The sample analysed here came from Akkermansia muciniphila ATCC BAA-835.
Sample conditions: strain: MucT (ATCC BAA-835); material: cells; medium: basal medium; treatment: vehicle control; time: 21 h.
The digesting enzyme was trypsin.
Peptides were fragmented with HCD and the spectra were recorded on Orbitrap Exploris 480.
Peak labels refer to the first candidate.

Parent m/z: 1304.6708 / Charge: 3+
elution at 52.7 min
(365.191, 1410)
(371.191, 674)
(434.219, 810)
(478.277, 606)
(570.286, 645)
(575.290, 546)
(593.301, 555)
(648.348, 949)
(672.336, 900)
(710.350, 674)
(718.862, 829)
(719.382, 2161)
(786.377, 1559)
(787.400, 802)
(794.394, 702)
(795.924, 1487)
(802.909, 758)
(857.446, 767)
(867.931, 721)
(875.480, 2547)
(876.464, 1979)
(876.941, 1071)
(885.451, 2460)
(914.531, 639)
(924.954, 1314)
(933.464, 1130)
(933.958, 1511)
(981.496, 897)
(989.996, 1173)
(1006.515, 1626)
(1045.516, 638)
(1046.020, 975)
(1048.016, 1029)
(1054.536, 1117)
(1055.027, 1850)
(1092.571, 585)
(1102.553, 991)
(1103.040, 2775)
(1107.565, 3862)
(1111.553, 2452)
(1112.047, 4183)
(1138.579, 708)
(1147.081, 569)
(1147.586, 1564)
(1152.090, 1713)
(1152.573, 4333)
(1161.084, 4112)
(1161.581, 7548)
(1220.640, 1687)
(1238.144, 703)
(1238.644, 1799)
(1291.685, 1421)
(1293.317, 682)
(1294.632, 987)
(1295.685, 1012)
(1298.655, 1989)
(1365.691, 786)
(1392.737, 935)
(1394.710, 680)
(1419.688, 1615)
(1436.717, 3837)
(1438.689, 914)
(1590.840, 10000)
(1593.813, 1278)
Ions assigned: 365.19 b3, 371.19 internal PTTA, 434.22 y4, 478.28 b4, 575.29 b5-H2O, 593.30 b5, 648.35 y6, 710.35 b13-NH3++, 718.86 b13++, 719.38 y7, 787.40 y16-NH3++, 794.39 b15-NH3++, 795.92 y16++, 802.91 b15++, 867.93 b16-NH3++, 875.48 y9, 924.95 b18-NH3++, 933.46 b18++, 933.96 b18++ isotope, 981.50 b19-NH3++, 990.00 b19++, 1006.52 y10, 1045.52 b20-H2O++, 1046.02 b20-NH3++, 1054.54 b20++, 1092.57 b9, 1102.55 b21-H2O++, 1103.04 b21-NH3++, 1107.57 y11, 1111.55 b21++, 1112.05 b21++ isotope, 1152.09 b22-H2O++, 1152.57 b22-NH3++, 1161.08 b22++, 1161.58 b22++ isotope, 1220.64 y12, 1238.14 y25++, 1238.64 y25++ isotope, 1291.69 y13, 1294.63 b11, 1298.66 prec-NH3+++, 1365.69 b12, 1392.74 y14, 1419.69 b13-NH3, 1436.72 b13, 1590.84 y16
Shortlist: {"QVHLDELTRSDAAPAFGGIENVPTTAITMGVATIMGAR via the M+1 peak": 0.90}
Modified residues: none
Molecular formula: C168H276N48O55S2
Share of listed intensity explained: 81%
Cleavages seen: 22 of 37
Source protein: Glucosamine-6-phosphate deaminase (nagB, B2UN29)
Taxon: Akkermansia muciniphila